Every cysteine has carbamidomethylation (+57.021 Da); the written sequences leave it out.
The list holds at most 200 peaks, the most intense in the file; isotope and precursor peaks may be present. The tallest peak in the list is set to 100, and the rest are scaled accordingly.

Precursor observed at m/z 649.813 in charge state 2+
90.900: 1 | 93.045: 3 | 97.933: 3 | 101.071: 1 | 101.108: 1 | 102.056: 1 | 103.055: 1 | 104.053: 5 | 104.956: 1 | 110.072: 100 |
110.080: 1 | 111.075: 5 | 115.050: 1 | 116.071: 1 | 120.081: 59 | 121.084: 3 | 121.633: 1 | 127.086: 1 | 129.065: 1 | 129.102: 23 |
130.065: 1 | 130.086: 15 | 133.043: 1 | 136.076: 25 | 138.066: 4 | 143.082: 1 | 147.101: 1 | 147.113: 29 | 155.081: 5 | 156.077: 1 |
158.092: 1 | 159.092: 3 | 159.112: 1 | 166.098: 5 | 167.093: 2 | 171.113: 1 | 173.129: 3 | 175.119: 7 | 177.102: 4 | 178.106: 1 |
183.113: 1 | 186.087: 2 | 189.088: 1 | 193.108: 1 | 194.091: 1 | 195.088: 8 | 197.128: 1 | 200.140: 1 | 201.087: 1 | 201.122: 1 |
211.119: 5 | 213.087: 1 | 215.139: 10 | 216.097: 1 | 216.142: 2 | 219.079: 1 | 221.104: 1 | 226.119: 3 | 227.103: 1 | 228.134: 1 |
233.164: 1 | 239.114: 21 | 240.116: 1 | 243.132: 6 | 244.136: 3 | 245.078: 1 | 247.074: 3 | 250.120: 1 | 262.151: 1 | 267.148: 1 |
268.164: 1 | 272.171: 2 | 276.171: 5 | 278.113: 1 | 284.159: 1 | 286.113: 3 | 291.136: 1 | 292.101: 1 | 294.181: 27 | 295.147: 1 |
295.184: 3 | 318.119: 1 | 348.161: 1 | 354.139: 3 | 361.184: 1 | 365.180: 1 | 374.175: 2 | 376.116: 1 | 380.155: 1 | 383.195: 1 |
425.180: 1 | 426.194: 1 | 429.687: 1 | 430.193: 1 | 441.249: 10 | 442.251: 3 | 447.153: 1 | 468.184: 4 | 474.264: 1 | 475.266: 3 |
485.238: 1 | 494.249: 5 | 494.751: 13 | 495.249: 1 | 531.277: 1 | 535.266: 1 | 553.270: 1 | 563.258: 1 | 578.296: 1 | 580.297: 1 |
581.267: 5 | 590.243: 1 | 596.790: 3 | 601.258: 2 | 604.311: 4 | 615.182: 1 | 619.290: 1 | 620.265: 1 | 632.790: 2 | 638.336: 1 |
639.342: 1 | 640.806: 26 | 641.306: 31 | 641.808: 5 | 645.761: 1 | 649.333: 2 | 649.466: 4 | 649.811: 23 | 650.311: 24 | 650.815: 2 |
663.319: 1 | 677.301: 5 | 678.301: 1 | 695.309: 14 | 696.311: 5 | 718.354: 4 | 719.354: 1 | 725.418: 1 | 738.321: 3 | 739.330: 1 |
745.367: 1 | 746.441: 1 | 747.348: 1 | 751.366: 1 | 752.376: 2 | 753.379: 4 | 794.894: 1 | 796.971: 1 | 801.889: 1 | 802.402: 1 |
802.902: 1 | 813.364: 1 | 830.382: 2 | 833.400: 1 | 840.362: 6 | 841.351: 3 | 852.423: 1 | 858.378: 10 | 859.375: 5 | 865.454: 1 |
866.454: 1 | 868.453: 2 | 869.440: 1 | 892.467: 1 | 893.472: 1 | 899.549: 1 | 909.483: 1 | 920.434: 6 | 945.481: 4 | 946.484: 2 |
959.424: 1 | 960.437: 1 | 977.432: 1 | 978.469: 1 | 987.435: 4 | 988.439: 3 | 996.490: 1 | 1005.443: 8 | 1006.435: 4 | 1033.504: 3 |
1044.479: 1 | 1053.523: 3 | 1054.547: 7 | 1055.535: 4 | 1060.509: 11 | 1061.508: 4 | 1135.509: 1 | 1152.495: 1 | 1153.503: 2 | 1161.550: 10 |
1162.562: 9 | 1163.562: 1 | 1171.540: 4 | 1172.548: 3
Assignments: {"147.113": "y1", "294.181": "y2", "441.249": "y3", "604.311": "y4", "718.354": "y5", "945.481": "y7", "1060.509": "y8", "1161.550": "y9", "239.114": "b2", "354.139": "b3", "468.184": "b4", "581.267": "b5", "291.136": "b5++", "695.309": "b6", "348.161": "b6++", "858.378": "b7", "429.687": "b7++", "1005.443": "b8", "1152.495": "b9", "129.102": "y1-H2O", "130.086": "y1-NH3", "276.171": "y2-H2O", "221.104": "b2-H2O", "563.258": "b5-H2O", "677.301": "b6-H2O", "840.362": "b7-H2O", "841.351": "b7-NH3", "987.435": "b8-H2O", "211.119": "a2", "553.270": "a5", "830.382": "a7", "640.806": "precursor-H2O++", "649.811": "precursor++", "200.140": "int. NI-CO", "228.134": "int. NI", "250.120": "int. NY-CO", "278.113": "int. NY", "425.180": "int. NYF", "101.108": "imm(K)", "110.072": "imm(H)", "120.081": "imm(F)", "136.076": "imm(Y)", "111.075": "imm(H) isotope", "121.084": "imm(F) isotope", "240.116": "b2 isotope", "295.184": "y2 isotope", "430.193": "b7++ isotope", "442.251": "y3 isotope", "641.306": "precursor-H2O++ isotope", "641.808": "precursor-H2O++ 2nd isotope", "650.311": "precursor++ isotope", "650.815": "precursor++ 2nd isotope", "678.301": "b6-H2O isotope", "696.311": "b6 isotope", "719.354": "y5 isotope", "859.375": "b7 isotope", "946.484": "y7 isotope", "988.439": "b8-H2O isotope", "1061.508": "y8 isotope", "1153.503": "b9 isotope", "1162.562": "y9 isotope", "1163.562": "y9 2nd isotope"}
Suggested sequence: HTDNINYFFK - very high
Modified residues: none | Elemental formula: C61H83N15O17 | Theoretical neutral mass: 1297.6091 Da | Matched intensity: 69% | Cleavages seen: 9 of 9 | Protein match: Calponin-homology (CH) domain-containing protein (NEMVEDRAFT_v1g136666, A7SXE6) | Position in protein: 89-98 | Species: Nematostella vectensis | Precursor neutral mass: 1297.611 Da

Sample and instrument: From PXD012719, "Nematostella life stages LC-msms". The specimen is from Nematostella vectensis. Protease: trypsin. Instrument: Q Exactive; fragmentation: HCD.